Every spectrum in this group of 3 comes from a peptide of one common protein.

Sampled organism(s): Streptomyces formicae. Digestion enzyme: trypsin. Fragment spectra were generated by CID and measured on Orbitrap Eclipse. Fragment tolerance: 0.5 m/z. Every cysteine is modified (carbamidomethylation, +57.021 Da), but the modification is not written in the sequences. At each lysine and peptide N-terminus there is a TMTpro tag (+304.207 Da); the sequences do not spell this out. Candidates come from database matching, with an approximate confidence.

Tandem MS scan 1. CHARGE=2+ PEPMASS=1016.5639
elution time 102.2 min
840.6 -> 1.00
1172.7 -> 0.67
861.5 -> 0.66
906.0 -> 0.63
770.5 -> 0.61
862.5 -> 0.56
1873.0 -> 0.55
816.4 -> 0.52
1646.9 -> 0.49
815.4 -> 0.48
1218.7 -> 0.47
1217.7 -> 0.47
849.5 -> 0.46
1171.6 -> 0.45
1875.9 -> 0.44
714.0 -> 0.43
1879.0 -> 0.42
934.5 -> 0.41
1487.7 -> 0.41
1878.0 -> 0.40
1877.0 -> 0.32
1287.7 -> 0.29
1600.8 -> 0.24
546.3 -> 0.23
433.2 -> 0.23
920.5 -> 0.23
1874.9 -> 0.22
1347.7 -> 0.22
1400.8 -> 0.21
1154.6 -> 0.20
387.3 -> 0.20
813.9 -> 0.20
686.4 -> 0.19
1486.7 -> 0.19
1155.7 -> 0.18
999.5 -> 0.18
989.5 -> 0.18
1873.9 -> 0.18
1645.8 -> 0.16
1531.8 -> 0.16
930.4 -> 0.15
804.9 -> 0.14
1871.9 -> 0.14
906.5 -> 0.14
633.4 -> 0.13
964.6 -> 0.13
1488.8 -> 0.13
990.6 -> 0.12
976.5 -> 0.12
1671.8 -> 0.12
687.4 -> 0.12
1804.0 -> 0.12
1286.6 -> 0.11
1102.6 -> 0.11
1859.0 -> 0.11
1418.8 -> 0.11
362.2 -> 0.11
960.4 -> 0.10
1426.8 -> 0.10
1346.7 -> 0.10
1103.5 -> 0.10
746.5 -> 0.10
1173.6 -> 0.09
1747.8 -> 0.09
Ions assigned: 387.3 y3 +VLR; 686.4 y6 +ALD; 815.4 y7 +E; 930.4 y8 +D; 1171.6 y10 +QL; 1286.6 y11 +D; 1486.7 y13 +SL; 362.2 b1 +G; 433.2 b2 +A; 546.3 b3 +L; 633.4 b4 +S; 746.5 b5 +L; 861.5 b6 +D; 989.5 b7 +Q; 1102.6 b8 +L; 1217.7 b9 +D; 1346.7 b10 +E; 1645.8 b13 +ALD; 1154.6 y10-NH3; 1400.8 b11-NH3; 990.6 b7 M+1; 1155.7 y10-NH3 M+1
Leading candidate: GALSLDQLDEALDVLR - confident, 99%

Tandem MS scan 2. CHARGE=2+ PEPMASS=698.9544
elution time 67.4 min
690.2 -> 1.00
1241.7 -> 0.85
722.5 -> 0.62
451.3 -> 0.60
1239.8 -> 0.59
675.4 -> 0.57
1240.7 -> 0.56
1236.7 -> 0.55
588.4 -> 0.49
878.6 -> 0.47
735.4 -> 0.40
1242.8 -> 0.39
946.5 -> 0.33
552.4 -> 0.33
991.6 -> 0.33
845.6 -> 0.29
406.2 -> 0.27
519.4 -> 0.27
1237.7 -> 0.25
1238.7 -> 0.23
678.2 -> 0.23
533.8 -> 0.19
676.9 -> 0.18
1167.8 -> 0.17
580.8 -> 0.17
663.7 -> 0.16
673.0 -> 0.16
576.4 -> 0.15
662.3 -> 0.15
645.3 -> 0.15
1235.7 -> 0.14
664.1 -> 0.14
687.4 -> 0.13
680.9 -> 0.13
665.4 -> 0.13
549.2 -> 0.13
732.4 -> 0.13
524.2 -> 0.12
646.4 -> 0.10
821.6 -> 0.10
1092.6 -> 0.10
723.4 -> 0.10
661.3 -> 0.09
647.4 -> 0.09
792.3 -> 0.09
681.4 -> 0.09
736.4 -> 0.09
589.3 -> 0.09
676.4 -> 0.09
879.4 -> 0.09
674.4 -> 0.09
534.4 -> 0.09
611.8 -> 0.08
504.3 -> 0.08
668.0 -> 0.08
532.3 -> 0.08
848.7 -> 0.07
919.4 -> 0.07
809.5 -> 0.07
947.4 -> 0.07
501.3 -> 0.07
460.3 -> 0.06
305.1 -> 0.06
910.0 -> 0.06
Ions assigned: 451.3 y1 +K; 552.4 y2 +T; 665.4 y3 +L; 722.5 y4 +G; 821.6 y5 +V; 878.6 y6 +G; 991.6 y7 +I; 406.2 b1 +T; 519.4 b2 +I; 576.4 b3 +G; 675.4 b4 +V; 732.4 b5 +G; 845.6 b6 +L; 946.5 b7 +T; 534.4 y2-H2O; 501.3 b2-H2O; 690.2 p-H2O(2+); 676.4 b4 M+1; 723.4 y4 M+1; 947.4 b7 M+1
Leading candidate: TIGVGLTK - confident, 99%

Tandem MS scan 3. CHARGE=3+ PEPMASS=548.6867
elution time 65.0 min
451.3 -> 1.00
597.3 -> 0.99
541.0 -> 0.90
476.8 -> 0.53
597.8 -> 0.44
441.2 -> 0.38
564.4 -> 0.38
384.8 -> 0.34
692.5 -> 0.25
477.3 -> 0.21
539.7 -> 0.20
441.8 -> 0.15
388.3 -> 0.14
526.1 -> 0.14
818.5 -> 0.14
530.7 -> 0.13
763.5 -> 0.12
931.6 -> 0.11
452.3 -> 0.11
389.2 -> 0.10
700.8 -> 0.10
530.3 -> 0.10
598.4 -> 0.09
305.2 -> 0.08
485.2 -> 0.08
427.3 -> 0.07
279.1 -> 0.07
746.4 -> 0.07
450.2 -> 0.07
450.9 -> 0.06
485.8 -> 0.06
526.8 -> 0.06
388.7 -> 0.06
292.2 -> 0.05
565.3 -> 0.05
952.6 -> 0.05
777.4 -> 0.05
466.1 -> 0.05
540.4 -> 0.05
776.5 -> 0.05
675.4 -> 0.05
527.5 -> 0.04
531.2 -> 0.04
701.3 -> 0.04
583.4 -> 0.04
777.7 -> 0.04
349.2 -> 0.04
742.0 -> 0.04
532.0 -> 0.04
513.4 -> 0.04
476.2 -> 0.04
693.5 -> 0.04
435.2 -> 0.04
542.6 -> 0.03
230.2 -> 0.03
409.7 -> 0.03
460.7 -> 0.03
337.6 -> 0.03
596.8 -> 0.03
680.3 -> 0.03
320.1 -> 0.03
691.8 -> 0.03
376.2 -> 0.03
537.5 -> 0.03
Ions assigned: 451.3 y1 +K; 564.4 y2 +I; 692.5 y3 +Q; 763.5 y4 +A; 376.2 b1 +A; 513.4 b2 +H; 384.8 b5(2+) +IAA; 441.2 b6(2+) +L; 952.6 b7 +A; 476.8 b7(2+); 541.0 b8(2+) +Q; 597.3 b9(2+) +I; 675.4 y3-NH3; 485.2 a2; 452.3 y1 M+1; 565.3 y2 M+1; 693.5 y3 M+1
Leading candidate: AHIAALAQIK - confident, 99%

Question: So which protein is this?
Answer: Fumarate hydratase class II (fumC, A0A291QF94).

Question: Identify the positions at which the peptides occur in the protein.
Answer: AHIAALAQIK (52-61), TIGVGLTK (286-293), GALSLDQLDEALDVLR (451-466).

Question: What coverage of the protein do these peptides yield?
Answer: 7%, that is 34 of 470 residues.